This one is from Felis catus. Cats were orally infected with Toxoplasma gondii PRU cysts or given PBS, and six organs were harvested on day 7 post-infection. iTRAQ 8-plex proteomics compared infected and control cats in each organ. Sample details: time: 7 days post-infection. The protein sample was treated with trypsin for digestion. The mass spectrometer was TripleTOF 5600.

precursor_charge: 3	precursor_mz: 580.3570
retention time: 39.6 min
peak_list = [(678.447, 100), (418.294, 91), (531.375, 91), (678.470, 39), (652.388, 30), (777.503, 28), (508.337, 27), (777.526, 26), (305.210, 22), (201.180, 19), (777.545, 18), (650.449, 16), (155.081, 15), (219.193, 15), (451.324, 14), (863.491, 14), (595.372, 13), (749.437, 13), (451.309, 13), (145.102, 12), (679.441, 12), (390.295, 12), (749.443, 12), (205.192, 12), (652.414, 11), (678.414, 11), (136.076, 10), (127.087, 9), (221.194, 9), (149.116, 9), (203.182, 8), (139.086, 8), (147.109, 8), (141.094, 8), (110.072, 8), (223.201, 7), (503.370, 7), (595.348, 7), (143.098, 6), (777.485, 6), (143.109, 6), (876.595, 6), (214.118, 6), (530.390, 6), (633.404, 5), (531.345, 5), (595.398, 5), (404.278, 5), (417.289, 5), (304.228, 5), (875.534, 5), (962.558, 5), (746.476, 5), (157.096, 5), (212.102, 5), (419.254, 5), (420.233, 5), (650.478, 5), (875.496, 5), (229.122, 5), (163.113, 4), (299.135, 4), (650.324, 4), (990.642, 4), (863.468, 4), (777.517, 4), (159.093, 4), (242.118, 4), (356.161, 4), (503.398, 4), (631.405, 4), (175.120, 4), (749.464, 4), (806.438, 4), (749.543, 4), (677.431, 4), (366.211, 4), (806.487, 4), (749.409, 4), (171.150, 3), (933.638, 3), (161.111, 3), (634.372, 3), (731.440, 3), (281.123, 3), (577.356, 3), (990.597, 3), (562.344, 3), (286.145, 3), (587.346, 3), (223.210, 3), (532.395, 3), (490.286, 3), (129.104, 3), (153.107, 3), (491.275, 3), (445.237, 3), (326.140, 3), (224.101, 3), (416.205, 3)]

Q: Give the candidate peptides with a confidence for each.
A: (itraq8)-IIFVVGGPGSGK(itraq8), 99%

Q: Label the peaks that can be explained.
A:
  127.087 internal-GP-CO
  129.104 internal-VG-CO
  155.081 internal-GP
  157.096 internal-VG
  212.102 internal-GGP
  214.118 internal-VGG
  299.135 internal-GPGS
  305.210 intact tag
  390.295 a1
  418.294 b1
  451.324 y1
  508.337 y2
  531.375 b2
  577.356 y3-H2O
  595.372 y3
  634.372 y4-H2O
  650.449 a3
  652.388 y4
  678.447 b3
  731.440 y5-H2O
  749.443 y5
  777.517 b4
  863.491 y7
  876.595 b5
  962.558 y8
  990.642 b7

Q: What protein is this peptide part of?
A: Adenylate kinase isoenzyme 1 (AK1, A0ABI8ALV9), residues 45 to 56.

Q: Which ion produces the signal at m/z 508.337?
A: Identity of m/z 508.337: y2 - the last 2 residues (GK), charge 1+.

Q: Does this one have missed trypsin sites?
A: Count: 0.